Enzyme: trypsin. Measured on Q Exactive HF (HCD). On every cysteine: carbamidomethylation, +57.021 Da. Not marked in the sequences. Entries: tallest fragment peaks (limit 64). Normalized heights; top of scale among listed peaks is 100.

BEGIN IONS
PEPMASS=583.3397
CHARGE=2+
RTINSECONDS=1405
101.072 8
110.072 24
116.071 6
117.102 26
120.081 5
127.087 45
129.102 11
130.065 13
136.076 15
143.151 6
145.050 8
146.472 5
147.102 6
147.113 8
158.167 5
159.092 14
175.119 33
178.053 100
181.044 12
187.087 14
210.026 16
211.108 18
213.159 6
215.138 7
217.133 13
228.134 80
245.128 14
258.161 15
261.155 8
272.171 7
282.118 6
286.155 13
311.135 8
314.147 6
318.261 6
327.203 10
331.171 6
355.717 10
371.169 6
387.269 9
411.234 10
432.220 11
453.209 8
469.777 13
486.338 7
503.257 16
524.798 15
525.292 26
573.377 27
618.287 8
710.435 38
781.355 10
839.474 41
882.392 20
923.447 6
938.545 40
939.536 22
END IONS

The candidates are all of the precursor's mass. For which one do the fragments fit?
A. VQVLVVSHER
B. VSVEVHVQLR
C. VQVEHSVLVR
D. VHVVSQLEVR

Option: C; peptide: VQVEHSVLVR.

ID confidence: 99%
Peak identities: 175.12: y1 | 387.27: y3 | 486.34: y4 | 573.38: y5 | 710.44: y6 | 355.72: y6(2+) | 839.47: y7 | 938.55: y8 | 469.78: y8(2+) | 228.13: b2 | 327.20: b3 | 411.23: y7-H2O(2+) | 524.80: y9-H2O(2+) | 525.29: y9-NH3(2+) | 211.11: b2-NH3 | 213.16: int VL | 453.21: int VEHS | 101.07: imm. Q | 110.07: imm. H